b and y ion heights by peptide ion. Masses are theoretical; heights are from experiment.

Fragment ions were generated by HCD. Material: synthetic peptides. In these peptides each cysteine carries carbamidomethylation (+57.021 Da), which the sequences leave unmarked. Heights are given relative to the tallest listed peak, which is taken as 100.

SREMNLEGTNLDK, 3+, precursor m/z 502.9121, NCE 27
[647.336,100] "y6"
[618.266,78] "b5"
[731.350,42] "b6"
[776.378,40] "y7"
[366.179,14] "b6++"
[504.223,13] "b4"
[309.637,11] "b5++"
[489.267,9] "y4"
[262.140,9] "y2"
[590.314,8] "y5"
[147.113,8] "y1"
[375.224,5] "y3"
[373.183,5] "b3"
[860.393,3] "b7"
[445.235,2] "y8++"
[244.140,2] "b2"
[889.463,2] "y8"

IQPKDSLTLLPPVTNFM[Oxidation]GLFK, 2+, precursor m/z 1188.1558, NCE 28
[1266.655,100] "y11"
[1109.656,29] "b10"
[1067.584,19] "y19++"
[1379.739,16] "y12"
[996.572,11] "b9"
[1593.871,6] "y14"
[973.481,6] "y8"
[242.150,3] "b2"
[782.441,3] "b7"
[883.488,3] "b8"
[582.325,2] "b5"
[1706.955,2] "y15"
[294.181,2] "y2"

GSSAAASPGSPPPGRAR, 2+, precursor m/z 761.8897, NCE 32
[991.543,100] "y10"
[496.275,96] "y10++"
[750.437,75] "y7"
[773.342,43] "b10"
[539.791,41] "y11++"
[175.119,39] "y1"
[1078.575,31] "y11"
[532.236,28] "b7"
[575.310,28] "y12++"
[1348.660,27] "b16"
[374.167,14] "b5"
[689.863,11] "y15++"
[445.204,10] "b6"
[246.156,10] "y2"
[610.828,8] "y13++"

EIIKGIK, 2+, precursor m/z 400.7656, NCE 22
[558.397,100] "y5"
[317.218,43] "y3"
[445.313,43] "y4"
[147.113,40] "y1"
[243.134,27] "b2"
[654.419,17] "b6"
[336.244,16] "y6++"
[279.702,14] "y5++"
[671.481,6] "y6"
[541.334,4] "b5"
[260.197,3] "y2"
[356.218,2] "b3"
[484.313,1] "b4"
[223.160,1] "y4++"

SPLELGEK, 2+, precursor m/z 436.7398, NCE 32
[393.224,100] "y7++"
[688.388,81] "y6"
[575.304,56] "y5"
[446.261,46] "y4"
[333.177,31] "y3"
[185.092,28] "b2"
[147.113,18] "y1"
[785.440,11] "y7"
[298.176,6] "b3"
[427.219,6] "b4"
[276.155,6] "y2"
[344.697,1] "y6++"
[597.324,1] "b6"
[726.367,1] "b7"
[223.634,1] "y4++"

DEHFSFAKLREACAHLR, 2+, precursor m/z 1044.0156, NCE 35
[986.502,100] "y16++"
[175.119,63] "y1"
[921.981,56] "y15++"
[382.136,48] "b3"
[727.367,17] "y6"
[956.960,15] "b16++"
[529.204,15] "b4"
[900.418,12] "b15++"
[616.236,12] "b5"
[856.409,11] "y7"
[853.451,9] "y14++"
[779.917,9] "y13++"
[288.203,8] "y2"
[834.342,8] "b7"
[425.262,7] "y3"
[736.401,5] "y12++"
[763.305,5] "b6"
[1012.510,5] "y8"
[656.330,5] "y5"
[496.299,5] "y4"
[962.437,3] "b8"
[831.888,3] "b14++"
[662.867,3] "y11++"
[1231.622,2] "b10"
[627.348,2] "y10++"
[796.370,2] "b13++"

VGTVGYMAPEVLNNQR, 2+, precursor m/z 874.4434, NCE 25
[969.511,100] "y8"
[1040.548,51] "y9"
[1171.589,36] "y10"
[1391.674,27] "y12"
[1334.652,14] "y11"
[644.347,9] "y5"
[779.376,8] "b8"
[531.263,7] "y4"
[258.145,7] "b3"
[708.339,4] "b7"
[743.416,4] "y6"
[357.213,3] "b4"
[577.298,3] "b6"
[414.235,3] "b5"
[175.119,3] "y1"
[745.875,3] "y13++"
[1104.539,2] "b11"
[520.778,2] "y9++"
[417.220,2] "y3"
[485.259,2] "y8++"
[796.398,2] "y14++"

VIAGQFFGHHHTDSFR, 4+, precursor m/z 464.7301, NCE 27
[548.587,100] "y14+++"
[694.318,58] "y11++"
[620.784,40] "y10++"
[524.908,25] "y13+++"
[547.250,25] "y9++"
[786.858,21] "y13++"
[213.160,20] "b2"
[586.282,11] "y15+++"
[822.377,10] "y14++"
[450.210,9] "y7++"
[625.294,9] "y5"
[409.219,8] "y3"
[381.680,8] "y6++"
[762.353,8] "y6"
[518.739,7] "y8++"
[505.901,6] "y12+++"
[899.412,5] "y7"
[758.347,5] "y12++"
[524.246,4] "y4"
[463.215,4] "y11+++"
[175.119,2] "y1"
[284.197,1] "b3"
[561.267,1] "b15+++"
[414.192,1] "y10+++"
[1093.492,1] "y9"
[469.277,1] "b5"
[322.187,1] "y2"
[313.151,1] "y5++"
[616.345,1] "b6"
[365.169,1] "y9+++"
[1036.471,1] "y8"